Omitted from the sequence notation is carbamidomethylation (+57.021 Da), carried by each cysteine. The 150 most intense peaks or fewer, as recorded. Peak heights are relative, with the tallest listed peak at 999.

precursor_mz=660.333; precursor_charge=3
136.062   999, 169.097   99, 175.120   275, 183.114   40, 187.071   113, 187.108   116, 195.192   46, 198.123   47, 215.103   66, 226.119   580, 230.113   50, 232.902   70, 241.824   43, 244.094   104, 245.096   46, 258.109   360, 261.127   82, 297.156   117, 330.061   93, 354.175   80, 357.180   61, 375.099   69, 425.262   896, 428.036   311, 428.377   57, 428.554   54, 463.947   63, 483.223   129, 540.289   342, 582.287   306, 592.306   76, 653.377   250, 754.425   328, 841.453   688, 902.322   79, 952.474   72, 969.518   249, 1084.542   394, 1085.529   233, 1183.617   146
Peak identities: 175.120: y1, 425.262: y3, 540.289: y4, 653.377: y5, 754.425: y6, 841.453: y7, 969.518: y8, 1084.542: y9, 1183.617: y10, 592.306: y10^2, 215.103: b2, 952.474: y8-NH3, 187.108: a2, 187.071: internal GE, 198.123: internal PQ-CO, 226.119: internal PQ, 244.094: internal DQ, 258.109: internal AGE, 297.156: internal PQA, 357.180: internal AGEV, 483.223: internal PQAGE, 582.287: internal PQAGEV
Best hit: VDPQAGEVVDQSTLDHLR (near certain, 99%)
Mods: none | Elemental formula: C83H135N25O31 | Calculated monoisotopic mass: 1977.9756 Da | Intensity explained: 69% | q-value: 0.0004 | Measured neutral mass: 1977.977 Da

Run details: Runs appear to be phosphoproteomic analyses (HAMMOC phosphopeptide enrichment) of Klebsiella pneumoniae and a magA-related sample. Proteins were cut into peptides with trypsin.